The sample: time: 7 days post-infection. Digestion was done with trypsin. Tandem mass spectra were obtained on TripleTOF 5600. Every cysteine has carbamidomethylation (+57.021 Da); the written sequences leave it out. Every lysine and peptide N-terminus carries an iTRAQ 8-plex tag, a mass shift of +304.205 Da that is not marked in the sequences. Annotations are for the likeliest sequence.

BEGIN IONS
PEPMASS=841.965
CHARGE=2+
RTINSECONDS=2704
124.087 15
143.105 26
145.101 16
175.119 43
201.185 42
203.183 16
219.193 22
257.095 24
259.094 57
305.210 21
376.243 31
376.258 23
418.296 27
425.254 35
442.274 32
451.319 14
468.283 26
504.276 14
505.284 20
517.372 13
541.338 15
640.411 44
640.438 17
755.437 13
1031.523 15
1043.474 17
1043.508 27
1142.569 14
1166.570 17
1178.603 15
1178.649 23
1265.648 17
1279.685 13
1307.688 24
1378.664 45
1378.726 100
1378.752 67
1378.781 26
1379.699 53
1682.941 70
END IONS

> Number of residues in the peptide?
The peptide is 12 residues long.

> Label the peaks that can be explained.
  640.411 y(6)
  175.119 y(1)
  425.254 y(4)-NH3
  442.274 y(4)
  376.243 b(1)
  1043.508 b(6)
  1307.688 y(11)
  305.210 tag ion
  505.284 b(2)
  1178.603 y(10)
  541.338 y(5)
  1142.569 b(7)
  755.437 y(7)

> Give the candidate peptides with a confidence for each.
AEFFEDVVPAVR
Certainty: firm

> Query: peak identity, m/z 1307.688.
The ion y(11) accounts for m/z 1307.688: the last 11 residues (EFFEDVVPAVR), charge 1+.